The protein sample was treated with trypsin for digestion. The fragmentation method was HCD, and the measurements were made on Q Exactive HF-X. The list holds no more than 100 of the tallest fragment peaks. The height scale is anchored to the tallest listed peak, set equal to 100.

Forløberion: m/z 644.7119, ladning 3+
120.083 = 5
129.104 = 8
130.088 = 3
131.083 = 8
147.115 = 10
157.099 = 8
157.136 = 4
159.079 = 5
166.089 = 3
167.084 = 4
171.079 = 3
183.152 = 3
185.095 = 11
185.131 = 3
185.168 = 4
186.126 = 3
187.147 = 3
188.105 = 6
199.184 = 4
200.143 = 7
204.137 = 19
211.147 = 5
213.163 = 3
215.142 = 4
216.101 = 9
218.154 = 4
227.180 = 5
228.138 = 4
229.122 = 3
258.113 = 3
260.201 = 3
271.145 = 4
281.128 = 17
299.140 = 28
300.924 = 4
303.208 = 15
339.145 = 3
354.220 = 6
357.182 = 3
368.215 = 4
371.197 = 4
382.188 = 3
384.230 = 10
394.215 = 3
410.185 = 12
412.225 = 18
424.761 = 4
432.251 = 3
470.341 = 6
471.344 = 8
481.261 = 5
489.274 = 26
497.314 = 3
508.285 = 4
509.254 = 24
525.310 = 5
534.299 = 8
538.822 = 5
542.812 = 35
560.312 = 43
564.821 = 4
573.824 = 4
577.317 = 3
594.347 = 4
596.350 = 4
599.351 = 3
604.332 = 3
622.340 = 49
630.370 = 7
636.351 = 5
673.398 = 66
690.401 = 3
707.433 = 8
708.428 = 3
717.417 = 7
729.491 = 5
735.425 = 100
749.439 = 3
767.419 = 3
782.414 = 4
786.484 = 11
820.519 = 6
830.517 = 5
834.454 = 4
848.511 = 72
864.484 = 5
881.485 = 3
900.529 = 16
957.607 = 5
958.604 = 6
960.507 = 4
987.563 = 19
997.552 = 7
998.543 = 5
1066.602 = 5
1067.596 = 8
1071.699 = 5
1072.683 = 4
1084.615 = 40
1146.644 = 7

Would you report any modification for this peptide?
No, nothing to report.

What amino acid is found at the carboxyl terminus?
Lysine (K).

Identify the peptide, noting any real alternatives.
SGGHAVLLLPSNILAGEVGK
Certainty: near certain, 99%

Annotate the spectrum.
m/z 735.43: b8
m/z 848.51: b9
m/z 673.40: y7
m/z 622.34: b7
m/z 560.31: y6
m/z 1084.62: y11
m/z 542.81: y11^2+
m/z 299.14: internal PSN
m/z 489.27: y5
m/z 509.25: b6
m/z 204.14: y2
m/z 987.56: y10
m/z 412.23: internal LPSN
m/z 281.13: internal PSN-18
m/z 900.53: y9
m/z 303.21: y3
m/z 410.19: b5
m/z 185.10: internal PS
m/z 786.48: y8
m/z 147.12: y1
m/z 157.10: internal VG
m/z 129.10: y1-18
m/z 1067.60: y11-17
m/z 534.30: y11-17^2+
m/z 707.43: a8
m/z 630.37: b13^2+
m/z 717.42: b8-18
m/z 200.14: internal NI-28
m/z 1146.64: b12
m/z 820.52: a9
m/z 525.31: internal PSNIL
m/z 481.26: a6
m/z 227.18: internal LL
m/z 211.15: internal LP
m/z 1066.60: y11-18
m/z 594.35: a7
m/z 371.20: internal LAGE
m/z 368.22: b8^2+
m/z 185.17: internal VL-28
m/z 424.76: b9^2+
m/z 596.35: internal PSNILA
m/z 228.14: internal NI
m/z 564.82: b12-18^2+
m/z 167.08: internal PS-18
m/z 199.18: internal LL-28
m/z 573.82: b12^2+
m/z 157.14: internal LA-28
m/z 130.09: y1-17
m/z 213.16: internal VL
m/z 599.35: y12^2+
m/z 357.18: internal AGEV
m/z 258.11: internal AGE
m/z 339.15: b4
m/z 432.25: y4
m/z 604.33: b7-18
m/z 382.19: a5
m/z 183.15: internal LP-28
m/z 185.13: internal LA
m/z 186.13: y2-18
m/z 229.12: internal EV